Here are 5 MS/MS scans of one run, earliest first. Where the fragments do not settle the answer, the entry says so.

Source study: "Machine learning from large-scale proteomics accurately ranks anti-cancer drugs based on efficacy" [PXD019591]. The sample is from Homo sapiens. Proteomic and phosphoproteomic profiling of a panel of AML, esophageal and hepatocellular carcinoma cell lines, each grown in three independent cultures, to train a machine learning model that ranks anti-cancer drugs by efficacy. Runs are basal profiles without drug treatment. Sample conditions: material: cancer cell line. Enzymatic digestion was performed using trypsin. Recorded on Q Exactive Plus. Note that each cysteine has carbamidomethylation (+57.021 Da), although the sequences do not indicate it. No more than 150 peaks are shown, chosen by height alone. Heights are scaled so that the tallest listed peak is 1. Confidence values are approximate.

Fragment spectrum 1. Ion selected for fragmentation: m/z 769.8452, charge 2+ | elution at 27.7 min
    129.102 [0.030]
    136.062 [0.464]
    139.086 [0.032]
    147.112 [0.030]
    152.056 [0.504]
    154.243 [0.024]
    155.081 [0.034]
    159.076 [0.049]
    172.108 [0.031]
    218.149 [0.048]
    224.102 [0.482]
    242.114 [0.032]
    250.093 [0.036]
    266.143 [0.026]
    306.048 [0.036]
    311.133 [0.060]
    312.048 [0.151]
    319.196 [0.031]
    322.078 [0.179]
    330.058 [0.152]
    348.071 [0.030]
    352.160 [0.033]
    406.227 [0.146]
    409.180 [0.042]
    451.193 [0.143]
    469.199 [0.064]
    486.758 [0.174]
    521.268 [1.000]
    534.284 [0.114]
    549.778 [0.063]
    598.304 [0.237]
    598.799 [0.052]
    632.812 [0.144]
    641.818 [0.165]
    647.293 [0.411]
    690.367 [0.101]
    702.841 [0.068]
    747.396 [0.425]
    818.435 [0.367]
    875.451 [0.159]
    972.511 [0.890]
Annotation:
m/z 147.112: y1 +K
m/z 218.149: y2 +A
m/z 319.196: y3 +T
m/z 406.227: y4 +S
m/z 534.284: y5 +Q
m/z 690.367: y7 +GV
m/z 747.396: y8 +G
m/z 818.435: y9 +A
m/z 875.451: y10 +G
m/z 972.511: y11 +P
m/z 486.758: y11²⁺
m/z 647.293: y14²⁺ +PGS[Phospho]
m/z 159.076: b2 +TG
m/z 129.102: y1-H2O
m/z 521.268: y12-H3PO4²⁺
m/z 549.778: y13-H3PO4²⁺
m/z 598.304: y14-H3PO4²⁺
m/z 641.818: y15-H3PO4²⁺
m/z 469.199: b6-H3PO4
m/z 155.081: internal-PG
m/z 224.102: internal-GSP-H2O
m/z 242.114: internal-GSP
m/z 322.078: internal-PGS[Phospho]
Shortlist:
1) TGSPGS[Phospho]PGAGGVQSTAK	confident
Molecular formula: C59H100N19O27P | Precursor mass error: -1.0 ppm | Intensity explained: 72% | Species: Homo sapiens

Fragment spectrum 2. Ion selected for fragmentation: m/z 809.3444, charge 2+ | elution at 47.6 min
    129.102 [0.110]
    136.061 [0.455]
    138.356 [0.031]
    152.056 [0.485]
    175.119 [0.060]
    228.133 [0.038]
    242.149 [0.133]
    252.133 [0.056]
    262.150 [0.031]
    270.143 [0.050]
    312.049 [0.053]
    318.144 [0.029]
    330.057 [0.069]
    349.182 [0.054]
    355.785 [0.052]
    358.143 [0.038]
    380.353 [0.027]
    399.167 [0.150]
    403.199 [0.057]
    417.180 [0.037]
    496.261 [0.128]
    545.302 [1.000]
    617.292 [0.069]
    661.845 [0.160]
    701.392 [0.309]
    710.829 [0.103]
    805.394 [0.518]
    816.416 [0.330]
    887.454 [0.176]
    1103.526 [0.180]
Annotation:
m/z 175.119: y1 +R
m/z 262.150: y2 +S
m/z 349.182: y3 +S
m/z 545.302: y5 +PV
m/z 701.392: y7 +GV
m/z 816.416: y8 +D
m/z 887.454: y9 +A
m/z 1103.526: y11 +DT
m/z 270.143: b3-H3PO4
m/z 417.180: b4-H3PO4
Shortlist:
1) S[Phospho]SLM[Oxidation]DTADGVPVSSR	possible
2) SS[Phospho]LM[Oxidation]DTADGVPVSSR	possible
Same sequence; the site is what is uncertain.
Species: Homo sapiens

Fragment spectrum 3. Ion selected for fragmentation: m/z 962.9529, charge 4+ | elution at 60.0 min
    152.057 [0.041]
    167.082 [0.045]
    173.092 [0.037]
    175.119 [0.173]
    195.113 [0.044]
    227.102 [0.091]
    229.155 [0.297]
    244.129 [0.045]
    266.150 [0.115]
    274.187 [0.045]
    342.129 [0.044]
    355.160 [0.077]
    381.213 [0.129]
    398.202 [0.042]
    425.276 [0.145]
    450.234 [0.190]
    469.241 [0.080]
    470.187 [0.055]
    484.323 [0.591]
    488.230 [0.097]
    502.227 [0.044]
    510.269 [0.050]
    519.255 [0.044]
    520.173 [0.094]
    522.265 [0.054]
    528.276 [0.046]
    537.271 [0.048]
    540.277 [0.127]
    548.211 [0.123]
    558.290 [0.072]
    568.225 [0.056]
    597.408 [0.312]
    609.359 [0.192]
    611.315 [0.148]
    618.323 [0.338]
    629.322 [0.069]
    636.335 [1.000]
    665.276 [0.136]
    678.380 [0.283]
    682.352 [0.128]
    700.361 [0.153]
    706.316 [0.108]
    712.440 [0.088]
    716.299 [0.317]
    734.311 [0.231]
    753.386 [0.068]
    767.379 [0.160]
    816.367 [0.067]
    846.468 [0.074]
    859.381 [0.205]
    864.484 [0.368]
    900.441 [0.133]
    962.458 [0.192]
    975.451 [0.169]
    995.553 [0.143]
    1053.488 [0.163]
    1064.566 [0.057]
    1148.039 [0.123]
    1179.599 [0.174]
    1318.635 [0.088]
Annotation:
m/z 175.119: y1 +R
m/z 274.187: y2 +V
m/z 484.323: y4 +PL
m/z 597.408: y5 +L
m/z 712.440: y6 +D
m/z 995.553: y9 +GPE
m/z 816.367: y14²⁺
m/z 173.092: b2 +TA
m/z 244.129: b3 +A
m/z 558.290: b7
m/z 629.322: b8 +A
m/z 700.361: b9 +A
m/z 900.441: b11 +AE
m/z 1064.566: y10-H3PO4
m/z 1179.599: y11-H3PO4
m/z 767.379: y14-H3PO4²⁺
m/z 1148.039: y21-H3PO4²⁺
m/z 398.202: b5-H2O
m/z 469.241: b6-H2O
m/z 540.277: b7-H2O
m/z 611.315: b8-H2O
m/z 682.352: b9-H2O
m/z 753.386: b10-H2O
m/z 266.150: internal-PPA
m/z 342.129: internal-EDP
m/z 355.160: internal-PEQ
m/z 470.187: internal-DPEQ
m/z 568.225: internal-PPEED
m/z 665.276: internal-PPPEED
Shortlist:
1) TAATAAAAAAEPPAPPPPPPPEEDPEQDS[Phospho]GPEDLPLVR	probable
Molecular formula: C165H255N42O62P | Precursor mass error: -0.1 ppm | Intensity explained: 40% | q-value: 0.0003 | Species: Homo sapiens

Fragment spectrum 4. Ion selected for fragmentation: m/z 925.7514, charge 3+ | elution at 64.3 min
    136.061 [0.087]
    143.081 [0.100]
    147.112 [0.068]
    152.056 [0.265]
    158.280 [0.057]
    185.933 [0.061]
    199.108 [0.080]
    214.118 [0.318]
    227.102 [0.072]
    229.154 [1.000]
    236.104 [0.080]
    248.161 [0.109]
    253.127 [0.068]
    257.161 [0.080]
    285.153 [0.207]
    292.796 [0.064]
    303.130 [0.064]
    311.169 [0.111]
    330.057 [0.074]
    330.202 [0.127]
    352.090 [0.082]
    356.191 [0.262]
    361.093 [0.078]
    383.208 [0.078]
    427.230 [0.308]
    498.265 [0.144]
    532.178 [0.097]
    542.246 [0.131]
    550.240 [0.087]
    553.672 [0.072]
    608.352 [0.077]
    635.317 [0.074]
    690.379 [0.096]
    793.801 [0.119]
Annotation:
m/z 147.112: y1 +K
m/z 248.161: y2 +T
m/z 690.379: y6
m/z 542.246: y9²⁺ +PES[Phospho]
m/z 143.081: b2 +AA
m/z 214.118: b3 +A
m/z 285.153: b4 +A
m/z 356.191: b5 +A
m/z 427.230: b6 +A
m/z 498.265: b7 +A
m/z 257.161: a4
m/z 352.090: internal-PSS[Phospho]
Shortlist:
1) AAAAAAAATM[Oxidation]ALAAPSS[Phospho]PTPES[Phospho]PTMLTK	possible
2) AAAAAAAATM[Oxidation]ALAAPSSPT[Phospho]PES[Phospho]PTMLTK	unlikely
3) AAAAAAAATM[Oxidation]ALAAPS[Phospho]SPTPES[Phospho]PTMLTK	unlikely
4) AAAAAAAAT[Phospho]M[Oxidation]ALAAPSSPTPES[Phospho]PTMLTK	unlikely
Same sequence; the site is what is uncertain.

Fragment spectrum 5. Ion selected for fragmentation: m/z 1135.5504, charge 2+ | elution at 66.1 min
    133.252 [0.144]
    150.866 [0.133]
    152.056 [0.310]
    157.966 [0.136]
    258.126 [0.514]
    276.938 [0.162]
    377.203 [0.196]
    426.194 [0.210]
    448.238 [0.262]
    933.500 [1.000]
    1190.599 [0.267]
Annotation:
m/z 377.203: y3 +TEK
m/z 448.238: y4 +A
m/z 933.500: y8
m/z 1190.599: y10 +QE
m/z 426.194: b5-H3PO4
Shortlist:
1) S[Phospho]VAEGLSGSLVQEPFQLATEK	possible
2) SVAEGLSGS[Phospho]LVQEPFQLATEK	unlikely
3) SVAEGLS[Phospho]GSLVQEPFQLATEK	unlikely
Same sequence; the site is what is uncertain.
Species: Homo sapiens